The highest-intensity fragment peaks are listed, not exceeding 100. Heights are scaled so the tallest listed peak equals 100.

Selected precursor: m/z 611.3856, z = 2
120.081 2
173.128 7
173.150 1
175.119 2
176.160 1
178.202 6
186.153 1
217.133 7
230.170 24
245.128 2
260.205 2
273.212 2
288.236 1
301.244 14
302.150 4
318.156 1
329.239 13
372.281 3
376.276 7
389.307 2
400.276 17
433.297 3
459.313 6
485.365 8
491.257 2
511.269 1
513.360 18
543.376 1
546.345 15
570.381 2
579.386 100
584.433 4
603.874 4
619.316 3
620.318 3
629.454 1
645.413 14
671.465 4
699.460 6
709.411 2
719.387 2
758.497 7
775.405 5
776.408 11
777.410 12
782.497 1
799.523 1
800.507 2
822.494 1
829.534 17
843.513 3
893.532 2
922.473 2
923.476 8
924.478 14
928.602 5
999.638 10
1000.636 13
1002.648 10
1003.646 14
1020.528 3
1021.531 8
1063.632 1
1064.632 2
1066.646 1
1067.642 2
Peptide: [TMT6plex]-VAIVSM[Oxidation]K[TMT6plex]
Probability: 0.99
Molecular formula: C49[13C]8H102N10[15N]2O14S
Theoretical neutral mass: 1220.7568 Da
Precursor mass error: -0.1 ppm
Explained intensity: 59%
Cleavages seen: 5 of 6
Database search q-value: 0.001
From protein: Bifunctional UDP-N-acetylglucosamine 2-epimerase/N-acetylmannosamine kinase (Gne, Q91WG8)
Protein positions: 421-427
Taxon: Mus musculus
Observed mass: 1220.757 Da
Interpreted peaks: 376.28 [y1], 709.41 [y4], 822.49 [y5], 893.53 [y6], 329.24 [b1], 400.28 [b2], 513.36 [b3], 699.46 [b5], 459.31 [y2-CH4SO], 546.35 [y3-CH4SO], 645.41 [y4-CH4SO], 758.50 [y5-CH4SO], 829.53 [y6-CH4SO], 782.50 [b6-CH4SO], 301.24 [a1], 372.28 [a2], 485.37 [a3], 671.47 [a5], 579.39 [p-CH4SO²⁺], 230.17 [intact tag]

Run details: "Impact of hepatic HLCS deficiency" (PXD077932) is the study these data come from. In terms of species, the sample is from Mus musculus. The proteins were cleaved with trypsin. Peptides were fragmented with HCD and the spectra were recorded on Orbitrap Fusion Lumos.